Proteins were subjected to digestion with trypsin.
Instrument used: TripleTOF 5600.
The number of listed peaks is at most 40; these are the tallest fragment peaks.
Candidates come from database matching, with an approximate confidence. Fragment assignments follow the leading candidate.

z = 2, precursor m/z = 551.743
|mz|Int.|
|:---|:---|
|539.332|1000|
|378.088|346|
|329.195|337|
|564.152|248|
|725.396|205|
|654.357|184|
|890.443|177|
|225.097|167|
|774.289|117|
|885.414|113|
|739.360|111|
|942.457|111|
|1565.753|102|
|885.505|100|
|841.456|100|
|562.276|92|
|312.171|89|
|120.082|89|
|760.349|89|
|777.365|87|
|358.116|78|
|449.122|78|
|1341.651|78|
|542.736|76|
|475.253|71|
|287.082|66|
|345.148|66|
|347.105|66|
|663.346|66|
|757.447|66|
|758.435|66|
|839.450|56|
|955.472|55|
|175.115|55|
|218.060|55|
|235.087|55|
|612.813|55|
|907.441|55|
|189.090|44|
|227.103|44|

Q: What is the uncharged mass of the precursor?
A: The value is 1101.471 Da, the product of (m/z − 1.00728) and 2.

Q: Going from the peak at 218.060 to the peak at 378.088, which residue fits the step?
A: The gap equals 160.028 and corresponds to cysteine (C) with carbamidomethylation, which has a residue mass of 160.031.

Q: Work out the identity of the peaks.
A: {"329.20": "y3 +PGR", "539.33": "y5 +PL", "654.36": "y6 +D", "725.40": "y7 +A", "885.41": "y8 +C[+57.0215]", "942.46": "y9 +G", "218.06": "b2 +C[+57.0215]G", "378.09": "b3 +C[+57.0215]", "449.12": "b4 +A", "564.15": "b5 +D", "774.29": "b7 +PL", "312.17": "y3-NH3", "542.74": "prec-H2O++", "347.11": "int. C[+57.0215]AD"}

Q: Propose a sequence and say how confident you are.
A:
#1 C[+57.0215]GC[+57.0215]ADPLPGR: 99%

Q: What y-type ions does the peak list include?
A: y3, y5, y6, y7, y8 and y9.

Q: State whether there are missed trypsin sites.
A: No, none.

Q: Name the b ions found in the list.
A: b2, b3, b4, b5 and b7.